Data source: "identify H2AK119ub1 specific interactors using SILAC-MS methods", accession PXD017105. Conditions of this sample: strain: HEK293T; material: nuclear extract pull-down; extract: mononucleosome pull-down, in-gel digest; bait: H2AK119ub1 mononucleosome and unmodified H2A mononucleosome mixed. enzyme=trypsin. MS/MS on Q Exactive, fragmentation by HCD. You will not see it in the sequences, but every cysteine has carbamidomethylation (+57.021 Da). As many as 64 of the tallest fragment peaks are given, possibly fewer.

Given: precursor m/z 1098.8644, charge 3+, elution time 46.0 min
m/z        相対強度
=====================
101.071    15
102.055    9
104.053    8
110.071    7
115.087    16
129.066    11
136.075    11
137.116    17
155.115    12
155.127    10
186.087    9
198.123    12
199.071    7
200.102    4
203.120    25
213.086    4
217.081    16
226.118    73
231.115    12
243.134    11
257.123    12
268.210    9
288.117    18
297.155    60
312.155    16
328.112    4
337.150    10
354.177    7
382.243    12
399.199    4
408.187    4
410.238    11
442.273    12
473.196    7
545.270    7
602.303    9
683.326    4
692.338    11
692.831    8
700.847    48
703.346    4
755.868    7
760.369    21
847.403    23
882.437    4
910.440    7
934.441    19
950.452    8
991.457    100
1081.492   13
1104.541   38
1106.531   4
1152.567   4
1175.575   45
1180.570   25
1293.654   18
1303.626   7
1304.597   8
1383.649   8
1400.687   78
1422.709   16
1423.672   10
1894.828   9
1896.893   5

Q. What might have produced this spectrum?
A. VMSNLVEHNGVLESEAGQPQALGSSGTCSSLK[Label:13C(6)15N(2)]
Confidence: 99%
Other contenders: nothing close

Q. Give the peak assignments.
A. 991.457 -> y10+, 1400.687 -> y14+, 226.118 -> QP internal, 297.155 -> PQA internal, 700.847 -> y14++, 1175.575 -> y12+, 1104.541 -> y11+, 1180.570 -> b11+, 203.120 -> a2+, 847.403 -> y8+, 760.369 -> y7+, 934.441 -> y9+, 288.117 -> SEA internal, 1293.654 -> b12+, 137.116 -> y1-H2O+, 1422.709 -> b13+, 217.081 -> ES internal, 101.071 -> imm. Q, 1081.492 -> b10+, 257.123 -> AGQ internal, 198.123 -> QP-CO internal, 231.115 -> b2+, 442.273 -> y4+, 129.066 -> AG internal, 243.134 -> LE internal, 410.238 -> PQAL internal, 692.338 -> y14-NH3++, 155.127 -> y1+, 1423.672 -> y28-NH3++, 102.055 -> imm. E, 186.087 -> GQ internal, 602.303 -> y5+, 268.210 -> y2+, 104.053 -> imm. M, 1383.649 -> y14-NH3+, 910.440 -> b8+, 354.177 -> QPQ internal, 1303.626 -> y13+, 755.868 -> y15-H2O++, 199.071 -> ES-H2O internal, 110.071 -> imm. H, 545.270 -> b5+, 1152.567 -> b22++, 703.346 -> y6+, 200.102 -> QA internal